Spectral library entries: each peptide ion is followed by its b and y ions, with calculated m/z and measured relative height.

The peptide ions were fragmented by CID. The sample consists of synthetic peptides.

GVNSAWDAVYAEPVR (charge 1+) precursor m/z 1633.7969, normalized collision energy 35
500.283, int 1 (y4)
571.320, int 1 (y5)
615.289, int 1 (b6)
730.315, int 1 (b7)
734.383, int 2 (y6)
801.353, int 1 (b8)
833.452, int 2 (y7)
900.421, int 1 (b9)
904.489, int 100 (y8)
1019.516, int 4 (y9)
1063.484, int 1 (b10)
1134.521, int 1 (b11)
1205.595, int 2 (y10)
1263.564, int 1 (b12)
1276.632, int 4 (y11)
1363.664, int 6 (y12)
1459.685, int 1 (b14)
1477.707, int 2 (y13)
1576.775, int 1 (y14)

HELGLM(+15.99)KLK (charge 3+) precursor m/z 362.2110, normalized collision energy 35
147.113, int 27 (y1)
194.650, int 4 (y3(2+))
219.111, int 5 (b4(2+))
260.197, int 16 (y2)
267.109, int 20 (b2)
268.167, int 22 (y4(2+))
275.653, int 4 (b5(2+))
324.709, int 13 (y5(2+))
349.171, int 13 (b6(2+))
353.220, int 58 (y6(2+))
380.193, int 17 (b3)
388.292, int 54 (y3)
409.762, int 17 (y7(2+))
413.218, int 6 (b7(2+))
437.214, int 100 (b4)
469.760, int 62 (b8(2+))
474.283, int 21 (y8(2+))
535.327, int 54 (y4)
550.298, int 34 (b5)
648.411, int 3 (y5)
697.334, int 10 (b6)
705.433, int 1 (y6)
818.517, int 1 (y7)
825.429, int 5 (b7)

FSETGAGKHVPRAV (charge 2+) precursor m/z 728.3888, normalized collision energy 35
235.108, int 1 (b2)
345.224, int 2 (y3)
364.150, int 1 (b3)
389.690, int 1 (b8(2+))
403.753, int 1 (y7(2+))
432.264, int 1 (y8(2+))
442.277, int 100 (y4)
458.220, int 1 (b9(2+))
465.198, int 2 (b4)
467.783, int 2 (y9(2+))
496.293, int 8 (y10(2+))
507.754, int 1 (b10(2+))
522.219, int 2 (b5)
541.346, int 38 (y5)
546.817, int 27 (y11(2+))
556.280, int 1 (b11(2+))
593.257, int 6 (b6)
611.339, int 18 (y12(2+))
634.331, int 11 (b12(2+))
650.278, int 3 (b7)
654.855, int 12 (y13(2+))
669.849, int 15 (b13(2+))
678.405, int 87 (y6)
778.373, int 11 (b8)
806.500, int 10 (y7)
863.521, int 26 (y8)
915.432, int 2 (b9)
934.558, int 9 (y9)
991.580, int 16 (y10)
1014.500, int 80 (b10)
1092.627, int 6 (y11)
1111.553, int 1 (b11)
1221.670, int 2 (y12)
1267.654, int 1 (b12)
1308.702, int 1 (y13)

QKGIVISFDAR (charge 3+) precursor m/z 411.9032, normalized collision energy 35
129.084, int 1 (b2(2+))
175.119, int 1 (y1)
181.095, int 1 (y3(2+))
214.137, int 3 (b4(2+))
246.156, int 15 (y2)
254.629, int 14 (y4(2+))
257.161, int 1 (b2)
263.671, int 10 (b5(2+))
298.145, int 79 (y5(2+))
314.182, int 1 (b3)
320.213, int 98 (b6(2+))
354.687, int 49 (y6(2+))
361.183, int 37 (y3)
363.729, int 45 (b7(2+))
404.222, int 3 (y7(2+))
427.266, int 1 (b4)
437.263, int 13 (b8(2+))
494.777, int 19 (b9(2+))
508.251, int 54 (y4)
526.335, int 34 (b5)
530.295, int 2 (b10(2+))
595.283, int 100 (y5)
639.419, int 27 (b6)
708.367, int 8 (y6)
726.451, int 5 (b7)

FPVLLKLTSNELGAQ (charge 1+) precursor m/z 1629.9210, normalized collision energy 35
457.281, int 1 (b4)
570.365, int 4 (b5)
631.305, int 1 (y6)
698.460, int 7 (b6)
811.544, int 16 (b7)
819.384, int 1 (y8)
912.592, int 13 (b8)
932.468, int 1 (y9)
999.624, int 6 (b9)
1060.563, int 10 (y10)
1113.667, int 6 (b10)
1173.647, int 7 (y11)
1242.709, int 26 (b11)
1286.731, int 11 (y12)
1355.793, int 41 (b12)
1385.800, int 4 (y13)
1412.815, int 20 (b13)
1482.853, int 1 (y14)
1483.852, int 100 (b14)

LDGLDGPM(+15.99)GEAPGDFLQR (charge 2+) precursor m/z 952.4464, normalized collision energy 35
286.140, int 1 (b3)
303.178, int 2 (y2)
399.224, int 1 (b4)
416.262, int 3 (y3)
514.251, int 8 (b5)
545.270, int 1 (y10(2+))
563.330, int 13 (y4)
571.272, int 1 (b6)
618.788, int 1 (y11(2+))
667.314, int 5 (y12(2+))
668.325, int 1 (b7)
678.357, int 2 (y5)
695.825, int 10 (y13(2+))
735.378, int 3 (y6)
753.338, int 6 (y14(2+))
809.880, int 1 (y15(2+))
815.360, int 4 (b8)
832.431, int 100 (y7)
838.391, int 14 (y16(2+))
872.382, int 1 (b9)
895.904, int 1 (y17(2+))
903.468, int 42 (y8)
1001.424, int 11 (b10)
1032.511, int 5 (y9)
1072.462, int 28 (b11)
1089.532, int 15 (y10)
1169.514, int 1 (b12)
1226.536, int 1 (b13)
1236.568, int 1 (y11)
1333.620, int 8 (y12)
1341.563, int 6 (b14)
1390.642, int 28 (y13)
1488.631, int 2 (b15)
1505.669, int 4 (y14)
1601.715, int 3 (b16)
1618.753, int 1 (y15)
1675.774, int 1 (y16)
1729.774, int 3 (b17)

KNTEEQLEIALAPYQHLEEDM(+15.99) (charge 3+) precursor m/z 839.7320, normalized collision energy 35
243.145, int 1 (b2)
281.080, int 4 (y2)
344.193, int 1 (b3)
365.672, int 1 (b6(2+))
395.158, int 1 (y6(2+))
410.123, int 4 (y3)
422.214, int 1 (b7(2+))
473.235, int 2 (b4)
486.735, int 1 (b8(2+))
539.165, int 1 (y4)
543.277, int 4 (b9(2+))
578.796, int 10 (b10(2+))
589.245, int 18 (y9(2+))
602.278, int 2 (b5)
624.764, int 11 (y10(2+))
635.338, int 15 (b11(2+))
652.249, int 3 (y5)
670.856, int 53 (b12(2+))
681.306, int 3 (y11(2+))
716.824, int 3 (y12(2+))
719.383, int 2 (b13(2+))
730.337, int 2 (b6)
773.366, int 3 (y13(2+))
789.308, int 4 (y6)
843.421, int 1 (b7)
864.944, int 1 (b15(2+))
894.430, int 1 (y15(2+))
917.367, int 2 (y7)
933.473, int 4 (b16(2+))
958.459, int 1 (y16(2+))
972.463, int 4 (b8)
990.015, int 7 (b17(2+))
1022.980, int 1 (y17(2+))
1054.537, int 58 (b18(2+))
1080.430, int 2 (y8)
1085.547, int 3 (b9)
1087.502, int 1 (y18(2+))
1119.058, int 43 (b19(2+))
1156.584, int 6 (b10)
1176.571, int 11 (b20(2+))
1177.483, int 100 (y9)
1195.047, int 1 (y20(2+))
1248.520, int 12 (y10)
1269.668, int 4 (b11)
1340.706, int 11 (b12)
1361.604, int 2 (y11)
1432.641, int 1 (y12)
1437.758, int 1 (b13)
1545.725, int 1 (y13)

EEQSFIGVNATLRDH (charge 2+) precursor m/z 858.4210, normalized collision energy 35
259.092, int 1 (b2)
271.104, int 1 (y2)
387.151, int 3 (b3)
427.205, int 5 (y3)
474.183, int 3 (b4)
491.757, int 1 (y9(2+))
540.289, int 10 (y4)
548.299, int 2 (y10(2+))
621.251, int 5 (b5)
621.833, int 5 (y11(2+))
641.337, int 13 (y5)
665.349, int 8 (y12(2+))
712.374, int 16 (y6)
729.378, int 17 (y13(2+))
734.336, int 7 (b6)
780.886, int 2 (b14(2+))
791.357, int 4 (b7)
793.900, int 11 (y14(2+))
826.417, int 57 (y7)
890.425, int 3 (b8)
925.485, int 13 (y8)
982.506, int 100 (y9)
1004.468, int 1 (b9)
1075.505, int 3 (b10)
1095.591, int 39 (y10)
1176.553, int 1 (b11)
1242.659, int 10 (y11)
1289.637, int 2 (b12)
1329.691, int 9 (y12)
1445.738, int 7 (b13)
1457.750, int 1 (y13)
1560.765, int 12 (b14)

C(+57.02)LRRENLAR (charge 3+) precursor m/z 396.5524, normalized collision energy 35
175.119, int 56 (y1)
180.124, int 2 (y3(2+))
237.145, int 1 (y4(2+))
246.156, int 81 (y2)
274.122, int 5 (b2)
293.666, int 39 (b4(2+))
358.187, int 59 (b5(2+))
359.240, int 71 (y3)
379.717, int 100 (y6(2+))
415.208, int 32 (b6(2+))
430.223, int 14 (b3)
457.768, int 61 (y7(2+))
471.751, int 54 (b7(2+))
473.283, int 84 (y4)
507.269, int 60 (b8(2+))
514.310, int 7 (y8(2+))
586.324, int 19 (b4)
602.326, int 29 (y5)
715.367, int 1 (b5)
758.427, int 1 (y6)
914.528, int 1 (y7)
1013.531, int 1 (b8)

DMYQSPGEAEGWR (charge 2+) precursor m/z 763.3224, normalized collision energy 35
247.075, int 5 (b2)
361.198, int 3 (y2)
374.175, int 1 (y6(2+))
410.138, int 14 (b3)
418.220, int 11 (y3)
451.212, int 3 (y8(2+))
494.728, int 1 (y9(2+))
538.197, int 12 (b4)
547.262, int 10 (y4)
558.757, int 4 (y10(2+))
618.299, int 16 (y5)
625.229, int 45 (b5)
640.289, int 30 (y11(2+))
722.281, int 2 (b6)
747.342, int 3 (y6)
779.303, int 1 (b7)
804.363, int 6 (y7)
901.416, int 100 (y8)
908.345, int 9 (b8)
979.383, int 5 (b9)
988.448, int 73 (y9)
1108.425, int 10 (b10)
1116.507, int 15 (y10)
1165.447, int 2 (b11)
1279.570, int 3 (y11)
1351.526, int 7 (b12)

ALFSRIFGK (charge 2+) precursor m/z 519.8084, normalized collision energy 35
147.113, int 1 (y1)
185.128, int 12 (b2)
204.134, int 16 (y2)
288.169, int 1 (b5(2+))
332.197, int 4 (b3)
344.711, int 1 (b6(2+))
351.203, int 18 (y3)
354.214, int 2 (y6(2+))
419.229, int 8 (b4)
427.748, int 100 (y7(2+))
446.756, int 1 (b8(2+))
464.287, int 7 (y4)
484.290, int 31 (y8(2+))
575.330, int 11 (b5)
620.388, int 6 (y5)
688.414, int 24 (b6)
707.420, int 35 (y6)
835.482, int 39 (b7)
854.488, int 75 (y7)
892.504, int 18 (b8)
967.572, int 1 (y8)

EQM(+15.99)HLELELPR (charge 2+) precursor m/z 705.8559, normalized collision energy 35
258.108, int 10 (b2)
272.172, int 46 (y2)
314.195, int 1 (y5(2+))
328.147, int 2 (b5(2+))
385.256, int 71 (y3)
405.144, int 7 (b3)
435.258, int 1 (y7(2+))
449.210, int 1 (b7(2+))
503.788, int 17 (y8(2+))
513.732, int 2 (b8(2+))
514.298, int 42 (y4)
542.203, int 11 (b4)
577.305, int 75 (y9(2+))
627.382, int 79 (y5)
641.335, int 22 (y10(2+))
655.287, int 35 (b5)
756.425, int 100 (y6)
784.329, int 19 (b6)
869.509, int 59 (y7)
897.413, int 14 (b7)
1006.568, int 45 (y8)
1026.456, int 39 (b8)
1139.540, int 24 (b9)
1153.603, int 12 (y9)
1236.593, int 2 (b10)
1281.662, int 1 (y10)

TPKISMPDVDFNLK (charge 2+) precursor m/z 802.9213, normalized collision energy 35
260.197, int 1 (y2)
327.203, int 4 (b3)
374.240, int 1 (y3)
378.210, int 1 (b7(2+))
425.719, int 1 (y7(2+))
440.287, int 15 (b4)
474.245, int 1 (y8(2+))
485.257, int 1 (b9(2+))
521.308, int 13 (y4)
527.319, int 10 (b5)
583.282, int 3 (y10(2+))
616.305, int 1 (b11(2+))
636.335, int 6 (y5)
658.359, int 25 (b6)
673.326, int 3 (b12(2+))
703.871, int 100 (y12(2+))
729.869, int 3 (b13(2+))
735.404, int 14 (y6)
752.397, int 11 (y13(2+))
755.412, int 3 (b7)
850.430, int 2 (y7)
870.439, int 8 (b8)
947.483, int 54 (y8)
969.507, int 4 (b9)
1078.524, int 15 (y9)
1084.534, int 12 (b10)
1165.556, int 57 (y10)
1231.603, int 2 (b11)
1278.640, int 18 (y11)
1345.646, int 2 (b12)
1406.735, int 4 (y12)
1458.730, int 3 (b13)